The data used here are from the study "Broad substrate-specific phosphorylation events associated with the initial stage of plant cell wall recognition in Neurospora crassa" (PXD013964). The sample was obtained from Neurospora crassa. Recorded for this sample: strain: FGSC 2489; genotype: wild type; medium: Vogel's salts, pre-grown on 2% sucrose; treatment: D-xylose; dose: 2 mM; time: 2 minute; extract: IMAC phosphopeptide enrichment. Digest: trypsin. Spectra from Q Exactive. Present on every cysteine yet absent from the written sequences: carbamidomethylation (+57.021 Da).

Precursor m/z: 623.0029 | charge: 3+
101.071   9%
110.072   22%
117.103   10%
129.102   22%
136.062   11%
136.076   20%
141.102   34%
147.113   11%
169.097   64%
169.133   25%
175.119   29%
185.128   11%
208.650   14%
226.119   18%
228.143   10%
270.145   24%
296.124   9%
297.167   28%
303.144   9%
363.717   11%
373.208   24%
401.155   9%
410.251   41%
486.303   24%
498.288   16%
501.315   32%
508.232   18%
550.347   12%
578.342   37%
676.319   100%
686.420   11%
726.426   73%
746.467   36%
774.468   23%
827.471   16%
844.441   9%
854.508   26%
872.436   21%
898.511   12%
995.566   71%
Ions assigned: 175.12 is y(1) +R, 501.32 is y(4) +PTK, 726.43 is y(6) +PQ, 363.72 is y(6)^2, 827.47 is y(7) +T, 898.51 is y(8) +A, 995.57 is y(9) +P, 498.29 is y(9)^2, 228.14 is b(2) +RA, 508.23 is b(4) +S[Phospho]L, 303.14 is b(5)^2 +P, 676.32 is b(6) +A, 872.44 is b(8) +PV, 297.17 is b(3)-98, 410.25 is b(4)-98, 578.34 is b(6)-98, 774.47 is b(8)-98, 844.44 is a(8), 141.10 is PA-28 internal, 169.10 is PA internal, 226.12 is PQ internal, 270.15 is PAT internal, 101.07 is immonium Q
Peptide call: RAS[Phospho]LPAPVPATPQPTKR (very strong)
Mods: phosphorylation on S3
Formula: C79H136N25O25P
Monoisotopic mass: 1865.9877 Da
Error: -0.4 ppm
Share of listed intensity explained: 71%
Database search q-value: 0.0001
From protein: Uncharacterized protein (NCU02120, Q7SCY4)
Protein positions: 1169-1185
Residues whose order the peaks leave open: R1-A2, S3-L4, P7-V8, P12-Q13, P14-K16